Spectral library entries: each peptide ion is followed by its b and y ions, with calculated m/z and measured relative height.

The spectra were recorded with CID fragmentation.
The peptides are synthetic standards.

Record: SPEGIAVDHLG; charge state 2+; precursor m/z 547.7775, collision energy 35
185.092; 10% b2
189.123; 3% y2
314.135; 13% b3
326.182; 7% y3
371.156; 11% b4
441.209; 31% y4
453.719; 42% b9^2
455.735; 28% y9^2
484.240; 44% b5
504.261; 31% y10^2
510.261; 37% b10^2
540.278; 30% y5
555.277; 5% b6
611.315; 100% y6
654.346; 12% b7
724.399; 15% y7
769.373; 7% b8
781.420; 42% y8
906.432; 22% b9
910.463; 17% y9

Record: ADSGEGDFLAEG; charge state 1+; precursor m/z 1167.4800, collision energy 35
536.271; 2% y5
632.216; 4% b7
708.320; 4% y7
779.284; 15% b8
837.362; 1% y8
892.368; 57% b9
894.384; 5% y9
963.405; 65% b10
981.416; 9% y10
1092.448; 100% b11

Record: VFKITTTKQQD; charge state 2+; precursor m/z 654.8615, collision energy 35
247.144; 6% b2
262.103; 8% y2
345.713; 8% b6^2
360.680; 2% y6^2
375.239; 21% b3
390.162; 8% y3
396.237; 4% b7^2
460.284; 6% b8^2
488.323; 64% b4
518.257; 53% y4
524.313; 11% b9^2
531.793; 74% y9^2
588.343; 47% b10^2
589.371; 34% b5
619.305; 64% y5
690.419; 11% b6
720.352; 36% y6
791.466; 9% b7
821.400; 100% y7
919.561; 8% b8
934.484; 58% y8
1047.620; 23% b9
1062.579; 9% y9

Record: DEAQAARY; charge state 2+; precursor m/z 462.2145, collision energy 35
182.081; 32% y1
245.077; 63% b2
304.661; 3% y5^2
316.114; 29% b3
338.182; 30% y2
340.180; 11% y6^2
371.678; 35% b7^2
409.219; 56% y3
444.173; 47% b4
480.257; 100% y4
515.210; 19% b5
586.247; 12% b6
608.315; 54% y5
679.352; 66% y6
742.348; 35% b7

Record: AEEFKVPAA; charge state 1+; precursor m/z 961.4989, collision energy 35
477.198; 8% b4
485.308; 2% y5
605.293; 18% b5
632.377; 2% y6
704.361; 100% b6
761.419; 1% y7
801.414; 2% b7
872.451; 6% b8

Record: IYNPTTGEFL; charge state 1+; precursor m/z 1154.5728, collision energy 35
391.198; 2% b3
566.282; 5% y5
589.298; 5% b5
667.330; 3% y6
690.346; 10% b6
747.367; 19% b7
764.383; 100% y7
876.410; 49% b8
878.425; 42% y8
1023.478; 79% b9
1041.489; 10% y9

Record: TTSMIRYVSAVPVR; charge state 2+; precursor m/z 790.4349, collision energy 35
290.135; 3% b3
371.240; 31% y3
421.175; 3% b4
427.215; 1% b7^2
445.758; 1% y8^2
470.309; 14% y4
476.750; 1% b8^2
520.266; 2% b9^2
523.809; 5% y9^2
534.259; 3% b5
541.346; 14% y5
580.351; 6% y10^2
605.318; 1% b11^2
628.378; 53% y6
645.871; 8% y11^2
653.845; 1% b12^2
689.387; 10% y12^2
690.360; 25% b6
703.379; 1% b13^2
727.446; 33% y7
739.911; 5% y13^2
853.424; 4% b7
890.509; 69% y8
952.492; 7% b8
1039.524; 5% b9
1046.611; 2% y9
1110.561; 24% b10
1209.630; 100% b11
1306.682; 2% b12
1377.767; 19% y12
1405.751; 36% b13